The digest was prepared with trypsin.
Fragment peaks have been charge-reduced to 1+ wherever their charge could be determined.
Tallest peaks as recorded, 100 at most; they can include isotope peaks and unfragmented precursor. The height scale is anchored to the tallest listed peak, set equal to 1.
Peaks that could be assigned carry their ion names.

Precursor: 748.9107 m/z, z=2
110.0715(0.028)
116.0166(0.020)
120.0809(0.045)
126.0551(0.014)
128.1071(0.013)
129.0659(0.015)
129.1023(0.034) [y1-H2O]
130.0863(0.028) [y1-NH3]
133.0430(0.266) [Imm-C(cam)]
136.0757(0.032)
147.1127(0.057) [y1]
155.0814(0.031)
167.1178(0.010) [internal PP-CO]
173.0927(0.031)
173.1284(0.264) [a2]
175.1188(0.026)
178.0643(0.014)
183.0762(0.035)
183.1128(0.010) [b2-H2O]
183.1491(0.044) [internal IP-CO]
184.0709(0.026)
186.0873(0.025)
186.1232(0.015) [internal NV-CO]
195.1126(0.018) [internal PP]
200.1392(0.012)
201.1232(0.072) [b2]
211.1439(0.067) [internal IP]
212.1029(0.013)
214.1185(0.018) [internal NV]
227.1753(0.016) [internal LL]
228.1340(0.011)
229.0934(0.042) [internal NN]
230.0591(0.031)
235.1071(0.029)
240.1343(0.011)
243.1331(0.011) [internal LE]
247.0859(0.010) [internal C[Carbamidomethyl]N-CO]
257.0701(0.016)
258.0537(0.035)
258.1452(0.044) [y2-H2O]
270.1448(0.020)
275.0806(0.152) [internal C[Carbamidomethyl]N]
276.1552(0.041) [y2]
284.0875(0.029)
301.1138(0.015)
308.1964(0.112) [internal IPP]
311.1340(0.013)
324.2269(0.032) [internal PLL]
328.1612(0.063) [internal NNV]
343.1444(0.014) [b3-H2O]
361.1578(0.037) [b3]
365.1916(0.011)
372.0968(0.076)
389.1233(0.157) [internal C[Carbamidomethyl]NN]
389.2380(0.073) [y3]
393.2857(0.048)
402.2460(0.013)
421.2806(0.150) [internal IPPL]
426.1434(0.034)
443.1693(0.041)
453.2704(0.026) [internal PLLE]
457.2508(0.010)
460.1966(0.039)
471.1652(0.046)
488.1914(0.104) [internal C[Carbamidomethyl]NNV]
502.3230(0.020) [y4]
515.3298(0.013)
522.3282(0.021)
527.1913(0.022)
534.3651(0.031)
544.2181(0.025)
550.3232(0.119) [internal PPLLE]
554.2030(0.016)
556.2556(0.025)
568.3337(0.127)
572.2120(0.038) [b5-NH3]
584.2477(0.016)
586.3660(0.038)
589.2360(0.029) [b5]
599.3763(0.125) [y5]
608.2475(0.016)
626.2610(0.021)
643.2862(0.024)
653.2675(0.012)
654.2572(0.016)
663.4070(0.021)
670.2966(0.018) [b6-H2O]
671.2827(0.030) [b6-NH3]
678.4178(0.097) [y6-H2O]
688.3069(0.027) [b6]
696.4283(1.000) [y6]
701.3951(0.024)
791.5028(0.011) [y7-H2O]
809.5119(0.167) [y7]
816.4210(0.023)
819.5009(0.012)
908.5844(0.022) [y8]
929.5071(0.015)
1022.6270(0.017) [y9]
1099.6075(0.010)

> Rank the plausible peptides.
- SIC[Carbamidomethyl]NNVIPPLLEK (very strong, 99%)